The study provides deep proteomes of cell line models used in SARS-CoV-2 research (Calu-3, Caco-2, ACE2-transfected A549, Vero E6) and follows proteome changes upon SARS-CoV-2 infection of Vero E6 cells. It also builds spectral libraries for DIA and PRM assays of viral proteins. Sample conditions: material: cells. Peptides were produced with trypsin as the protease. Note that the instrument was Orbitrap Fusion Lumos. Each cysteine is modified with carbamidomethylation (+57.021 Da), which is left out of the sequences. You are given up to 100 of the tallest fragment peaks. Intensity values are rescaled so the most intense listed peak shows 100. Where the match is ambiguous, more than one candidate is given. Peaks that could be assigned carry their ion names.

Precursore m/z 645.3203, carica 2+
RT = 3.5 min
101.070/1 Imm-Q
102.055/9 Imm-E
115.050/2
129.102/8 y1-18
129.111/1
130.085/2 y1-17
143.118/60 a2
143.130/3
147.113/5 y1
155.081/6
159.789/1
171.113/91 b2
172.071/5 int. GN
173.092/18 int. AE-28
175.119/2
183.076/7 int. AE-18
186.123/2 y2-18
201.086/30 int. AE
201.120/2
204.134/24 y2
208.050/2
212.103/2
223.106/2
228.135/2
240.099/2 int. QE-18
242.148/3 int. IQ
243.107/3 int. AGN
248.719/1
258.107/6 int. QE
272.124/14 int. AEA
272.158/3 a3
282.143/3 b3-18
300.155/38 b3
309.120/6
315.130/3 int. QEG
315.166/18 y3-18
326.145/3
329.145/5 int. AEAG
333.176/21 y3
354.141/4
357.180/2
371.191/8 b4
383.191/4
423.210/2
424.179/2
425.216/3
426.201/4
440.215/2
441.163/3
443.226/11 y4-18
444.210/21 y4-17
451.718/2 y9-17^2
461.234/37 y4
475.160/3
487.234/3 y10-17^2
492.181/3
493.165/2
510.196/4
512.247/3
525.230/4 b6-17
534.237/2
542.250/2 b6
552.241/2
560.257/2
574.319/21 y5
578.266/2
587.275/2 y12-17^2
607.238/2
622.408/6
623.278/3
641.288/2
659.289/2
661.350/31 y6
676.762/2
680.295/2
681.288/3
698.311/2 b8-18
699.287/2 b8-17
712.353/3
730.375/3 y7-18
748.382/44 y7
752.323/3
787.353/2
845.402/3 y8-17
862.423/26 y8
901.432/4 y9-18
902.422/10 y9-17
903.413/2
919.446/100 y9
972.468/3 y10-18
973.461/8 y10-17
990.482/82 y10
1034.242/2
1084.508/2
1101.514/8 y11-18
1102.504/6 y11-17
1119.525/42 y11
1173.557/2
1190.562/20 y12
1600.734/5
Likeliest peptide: VAEAGNSSIQEGK - high, 99%
Mods: none
Error: +0.1 ppm
Cleavages seen: 12 of 12
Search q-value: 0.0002
Order not shown by the fragments: none